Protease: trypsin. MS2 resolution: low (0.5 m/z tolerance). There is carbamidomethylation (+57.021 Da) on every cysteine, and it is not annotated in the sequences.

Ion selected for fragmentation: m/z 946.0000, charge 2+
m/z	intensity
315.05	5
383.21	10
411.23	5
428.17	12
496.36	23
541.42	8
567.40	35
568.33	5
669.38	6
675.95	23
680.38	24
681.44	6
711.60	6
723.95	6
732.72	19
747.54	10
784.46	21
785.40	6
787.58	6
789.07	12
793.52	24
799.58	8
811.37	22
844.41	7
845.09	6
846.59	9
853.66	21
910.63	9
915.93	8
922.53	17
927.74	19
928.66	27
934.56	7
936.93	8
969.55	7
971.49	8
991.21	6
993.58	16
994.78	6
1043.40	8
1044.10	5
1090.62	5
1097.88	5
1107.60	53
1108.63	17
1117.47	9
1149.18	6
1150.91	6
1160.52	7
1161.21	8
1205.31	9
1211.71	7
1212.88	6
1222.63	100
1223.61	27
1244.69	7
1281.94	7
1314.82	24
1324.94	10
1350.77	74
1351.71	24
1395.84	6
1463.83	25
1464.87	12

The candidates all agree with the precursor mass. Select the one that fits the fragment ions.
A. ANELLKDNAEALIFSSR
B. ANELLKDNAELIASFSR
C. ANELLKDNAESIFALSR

B fits best. Looking at matched b and y ions, we get 20 for A, 24 for B and 18 for C.

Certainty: 99%
Peak identities:
- 1222.63: y11
- 1350.77: y12
- 1107.60: y10
- 567.40: y5
- 1223.61: y11 iso1
- 1463.83: y13
- 1351.71: y12 iso1
- 680.38: y6
- 793.52: y7
- 675.95: y12 2+
- 496.36: y4
- 853.66: y15 2+
- 784.46: b7
- 732.72: y13 2+
- 1108.63: y10 iso1
- 922.53: y8
- 993.58: y9
- 789.07: y14 2+
- 1464.87: y13 iso1
- 428.17: b4
- 910.63: y16 2+
- 541.42: b5
- 1211.71: b11
- 969.55: b9
- 681.44: y6 iso1
- 1212.88: b11 iso1
- 785.40: b7 iso1
- 669.38: b6
- 1395.84: b13
- 994.78: y9 iso1
- 1090.62: y10-NH3
- 315.05: b3
- 568.33: y5 iso1
- 411.23: b4-NH3